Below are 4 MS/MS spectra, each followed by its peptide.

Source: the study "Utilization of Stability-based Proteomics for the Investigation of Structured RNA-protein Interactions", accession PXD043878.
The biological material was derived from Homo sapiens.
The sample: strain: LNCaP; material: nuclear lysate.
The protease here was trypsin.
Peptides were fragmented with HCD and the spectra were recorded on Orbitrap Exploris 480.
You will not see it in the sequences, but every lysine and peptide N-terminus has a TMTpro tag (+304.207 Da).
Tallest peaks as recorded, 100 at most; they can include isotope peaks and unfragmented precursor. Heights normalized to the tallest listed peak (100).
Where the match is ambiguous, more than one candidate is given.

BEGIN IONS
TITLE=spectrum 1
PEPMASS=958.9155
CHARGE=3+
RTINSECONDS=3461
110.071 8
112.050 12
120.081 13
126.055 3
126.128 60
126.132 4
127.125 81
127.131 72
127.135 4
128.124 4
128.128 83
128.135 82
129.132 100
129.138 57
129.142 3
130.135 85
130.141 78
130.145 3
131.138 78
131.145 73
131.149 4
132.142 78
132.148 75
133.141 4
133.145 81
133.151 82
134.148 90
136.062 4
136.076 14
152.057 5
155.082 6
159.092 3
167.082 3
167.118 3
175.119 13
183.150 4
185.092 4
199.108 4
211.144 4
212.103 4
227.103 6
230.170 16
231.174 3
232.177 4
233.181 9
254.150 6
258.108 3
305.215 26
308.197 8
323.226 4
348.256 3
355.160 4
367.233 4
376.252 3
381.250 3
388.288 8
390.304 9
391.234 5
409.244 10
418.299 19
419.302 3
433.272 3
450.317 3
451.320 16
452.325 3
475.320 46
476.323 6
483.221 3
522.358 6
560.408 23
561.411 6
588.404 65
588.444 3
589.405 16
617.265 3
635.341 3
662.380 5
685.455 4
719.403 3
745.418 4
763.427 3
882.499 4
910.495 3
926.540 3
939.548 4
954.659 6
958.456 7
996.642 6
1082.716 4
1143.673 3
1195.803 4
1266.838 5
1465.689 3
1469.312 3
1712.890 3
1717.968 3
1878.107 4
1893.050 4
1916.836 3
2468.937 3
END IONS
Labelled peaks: 451.320 y1 +K | 522.358 y2 +A | 954.659 y3 +K | 1082.716 y4 +Q | 1195.803 y5 +L | 1266.838 y6 +A | 1878.107 y11 | 939.548 y11++ | 1143.673 y15++ | 418.299 b1 +L | 475.320 b2 +G | 588.404 b3 +L | 685.455 b4 +P | 996.642 b7 +PLT | 390.304 a1 | 560.408 a3 | 308.197 internal LPP | 355.160 internal PEQ | 409.244 internal PPLT | 483.221 internal PEQQ | 635.341 internal PPLTPE | 305.215 cleaved tag | 126.128 reporter ion | 126.132 reporter ion | 127.125 reporter ion | 127.131 reporter ion | 127.135 reporter ion | 128.124 reporter ion | 128.128 reporter ion | 128.135 reporter ion | 129.132 reporter ion | 129.138 reporter ion | 129.142 reporter ion | 130.135 reporter ion | 130.141 reporter ion | 130.145 reporter ion | 131.138 reporter ion | 131.145 reporter ion | 131.149 reporter ion | 132.142 reporter ion | 132.148 reporter ion | 133.141 reporter ion | 133.145 reporter ion | 133.151 reporter ion | 134.148 reporter ion | 419.302 b1 isotope | 452.325 y1 isotope | 476.323 b2 isotope | 561.411 a3 isotope | 589.405 b3 isotope
Ranked matches:
1. LGLPPLTPEQQEALQKAK with an M+1 precursor	near certain, 99%
Modifications: only the fixed ones; Calculated mass: 2872.7208 Da; Backbone bonds with an ion: 11 of 17; Protein match: Poly(U)-binding-splicing factor PUF60 (PUF60, Q9UHX1); Organism: Homo sapiens

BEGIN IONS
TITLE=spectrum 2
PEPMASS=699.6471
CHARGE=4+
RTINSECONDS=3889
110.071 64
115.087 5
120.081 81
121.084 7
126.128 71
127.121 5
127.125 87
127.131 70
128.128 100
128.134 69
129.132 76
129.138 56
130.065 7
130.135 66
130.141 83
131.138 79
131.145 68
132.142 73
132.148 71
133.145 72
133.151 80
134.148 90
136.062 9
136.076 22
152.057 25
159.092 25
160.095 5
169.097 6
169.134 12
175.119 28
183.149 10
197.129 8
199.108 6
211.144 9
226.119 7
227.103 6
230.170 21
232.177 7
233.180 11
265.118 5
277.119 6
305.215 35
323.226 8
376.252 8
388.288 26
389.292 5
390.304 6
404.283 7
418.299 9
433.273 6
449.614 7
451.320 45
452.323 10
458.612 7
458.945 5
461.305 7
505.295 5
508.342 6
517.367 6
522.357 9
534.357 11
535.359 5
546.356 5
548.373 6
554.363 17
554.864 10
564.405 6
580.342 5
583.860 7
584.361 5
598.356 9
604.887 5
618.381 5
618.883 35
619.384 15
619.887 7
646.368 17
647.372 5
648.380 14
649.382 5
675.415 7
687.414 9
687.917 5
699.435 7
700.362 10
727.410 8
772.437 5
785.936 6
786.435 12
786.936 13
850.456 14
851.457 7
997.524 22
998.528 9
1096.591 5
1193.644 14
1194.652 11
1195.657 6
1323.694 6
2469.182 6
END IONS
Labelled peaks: 175.119 y1 +R | 646.368 y5 | 850.456 y7 +GF | 997.524 y8 +F | 1096.591 y9 +V | 1193.644 y10 +P | 376.252 b1 +A | 675.415 b3 +WL | 554.363 b4++ +K | 618.883 b5++ +E | 687.414 b6++ +H | 458.612 b6+++ | 110.071 imm. H | 120.081 imm. F | 159.092 imm. W | 305.215 cleaved tag | 126.128 reporter ion | 127.121 reporter ion | 127.125 reporter ion | 127.131 reporter ion | 128.128 reporter ion | 128.134 reporter ion | 129.132 reporter ion | 129.138 reporter ion | 130.135 reporter ion | 130.141 reporter ion | 131.138 reporter ion | 131.145 reporter ion | 132.142 reporter ion | 132.148 reporter ion | 133.145 reporter ion | 133.151 reporter ion | 134.148 reporter ion | 121.084 imm. F isotope | 160.095 imm. W isotope | 458.945 b6+++ isotope | 554.864 b4++ isotope | 619.384 b5++ isotope | 619.887 b5++ 2nd isotope | 647.372 y5 isotope | 687.917 b6++ isotope | 851.457 y7 isotope | 998.528 y8 isotope | 1194.652 y10 isotope | 1195.657 y10 2nd isotope
Ranked matches:
1. AWLKEHVEPVFGFPQFVR with an M+1 precursor	near certain, 99%
Modifications: only the fixed ones; Calculated mass: 2793.5616 Da; Backbone bonds with an ion: 11 of 17; Protein match: Ribonuclease H2 subunit A (RNASEH2A, O75792); Organism: Homo sapiens

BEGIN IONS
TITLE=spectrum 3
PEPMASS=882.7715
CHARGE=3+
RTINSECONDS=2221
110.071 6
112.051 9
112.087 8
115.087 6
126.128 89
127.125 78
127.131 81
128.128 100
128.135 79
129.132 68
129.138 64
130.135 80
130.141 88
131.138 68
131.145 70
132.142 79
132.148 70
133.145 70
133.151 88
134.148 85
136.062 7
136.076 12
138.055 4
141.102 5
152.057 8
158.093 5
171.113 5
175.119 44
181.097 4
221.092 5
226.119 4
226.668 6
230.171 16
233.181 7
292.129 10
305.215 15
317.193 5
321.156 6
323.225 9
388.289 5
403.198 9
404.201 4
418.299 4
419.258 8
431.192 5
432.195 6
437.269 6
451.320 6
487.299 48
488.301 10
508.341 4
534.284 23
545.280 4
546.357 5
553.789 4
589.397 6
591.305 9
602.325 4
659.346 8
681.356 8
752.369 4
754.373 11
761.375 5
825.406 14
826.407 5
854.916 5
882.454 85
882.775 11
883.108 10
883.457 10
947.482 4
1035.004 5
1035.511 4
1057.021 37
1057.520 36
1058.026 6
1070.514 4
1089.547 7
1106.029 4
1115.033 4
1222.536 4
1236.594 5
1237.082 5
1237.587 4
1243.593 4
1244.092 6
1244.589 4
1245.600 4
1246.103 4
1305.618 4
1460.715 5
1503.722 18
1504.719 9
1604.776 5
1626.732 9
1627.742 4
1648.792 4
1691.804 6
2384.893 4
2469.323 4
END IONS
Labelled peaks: 175.119 y1 +R | 317.193 y3 +AA | 487.299 y5 +GI | 602.325 y6 +D | 659.346 y7 +G | 553.789 y10++ +QYR | 854.916 y16++ | 1057.021 y20++ | 419.258 b1 +N | 534.284 b2 +N(+0.98) | 591.305 b3 +G | 754.373 b4 +Y | 825.406 b5 +A | 1236.594 b21++ | 158.093 y1-NH3 | 1089.547 y10-NH3 | 545.280 y10-NH3++ | 1305.618 y12-NH3 | 1503.722 y14-NH3 | 752.369 y14-NH3++ | 1604.776 y15-NH3 | 1691.804 y16-NH3 | 1106.029 y21-NH3++ | 882.775 parent+++ | 171.113 internal GI | 221.092 internal GY | 292.129 internal QY | 112.087 imm. R-NH3 | 136.076 imm. Y | 305.215 cleaved tag | 126.128 reporter ion | 127.125 reporter ion | 127.131 reporter ion | 128.128 reporter ion | 128.135 reporter ion | 129.132 reporter ion | 129.138 reporter ion | 130.135 reporter ion | 130.141 reporter ion | 131.138 reporter ion | 131.145 reporter ion | 132.142 reporter ion | 132.148 reporter ion | 133.145 reporter ion | 133.151 reporter ion | 134.148 reporter ion | 488.301 y5 isotope | 826.407 b5 isotope | 883.108 parent+++ isotope | 1057.520 y20++ isotope | 1058.026 y20++ 2nd isotope | 1504.719 y14-NH3 isotope
Ranked matches:
1. NN(+0.98)GYAISTPTSEQYRGDGIAAR	near certain, 99%
Modifications: deamidation on N2; Calculated mass: 2645.3006 Da; Backbone bonds with an ion: 12 of 21; Protein match: 2-oxoisovalerate dehydrogenase subunit alpha, mitochondrial (BCKDHA, P12694); Organism: Homo sapiens

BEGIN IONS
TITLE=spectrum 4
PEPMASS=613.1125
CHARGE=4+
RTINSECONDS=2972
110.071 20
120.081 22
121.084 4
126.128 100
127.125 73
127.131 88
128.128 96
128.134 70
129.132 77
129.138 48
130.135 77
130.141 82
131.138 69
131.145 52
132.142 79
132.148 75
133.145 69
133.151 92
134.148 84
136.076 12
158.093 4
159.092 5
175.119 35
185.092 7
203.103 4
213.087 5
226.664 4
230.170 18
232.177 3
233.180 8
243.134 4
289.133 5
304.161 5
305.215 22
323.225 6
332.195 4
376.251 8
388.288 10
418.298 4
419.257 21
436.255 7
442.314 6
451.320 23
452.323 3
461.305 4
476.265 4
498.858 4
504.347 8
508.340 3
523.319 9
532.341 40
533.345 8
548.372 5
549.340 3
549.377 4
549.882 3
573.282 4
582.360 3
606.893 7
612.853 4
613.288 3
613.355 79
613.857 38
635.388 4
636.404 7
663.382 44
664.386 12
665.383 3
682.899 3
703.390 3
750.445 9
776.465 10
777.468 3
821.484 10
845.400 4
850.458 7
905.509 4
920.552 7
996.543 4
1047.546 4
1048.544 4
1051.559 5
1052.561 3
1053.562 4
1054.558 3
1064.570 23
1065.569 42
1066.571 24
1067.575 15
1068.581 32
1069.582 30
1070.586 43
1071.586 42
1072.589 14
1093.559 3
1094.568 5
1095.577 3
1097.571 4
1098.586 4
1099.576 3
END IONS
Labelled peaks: 451.320 y1 +K | 442.314 y2++ +K | 498.858 y3++ +I | 606.893 y5++ +DT | 419.257 b1 +N | 532.341 b2 +L | 663.382 b3 +M | 776.465 b4 +I | 905.509 b5 +E | 504.347 a2 | 635.388 a3 | 305.215 cleaved tag | 126.128 reporter ion | 127.125 reporter ion | 127.131 reporter ion | 128.128 reporter ion | 128.134 reporter ion | 129.132 reporter ion | 129.138 reporter ion | 130.135 reporter ion | 130.141 reporter ion | 131.138 reporter ion | 131.145 reporter ion | 132.142 reporter ion | 132.148 reporter ion | 133.145 reporter ion | 133.151 reporter ion | 134.148 reporter ion | 452.323 y1 isotope | 533.345 b2 isotope | 664.386 b3 isotope | 665.383 b3 2nd isotope | 777.468 b4 isotope
Ranked matches:
1. NLMIETTEDTIKK with an M+1 precursor	near certain, 99%
Modifications: only the fixed ones; Calculated mass: 2447.4127 Da; Backbone bonds with an ion: 9 of 12; Protein match: RNA-binding protein 47 (RBM47, A0AV96); Organism: Homo sapiens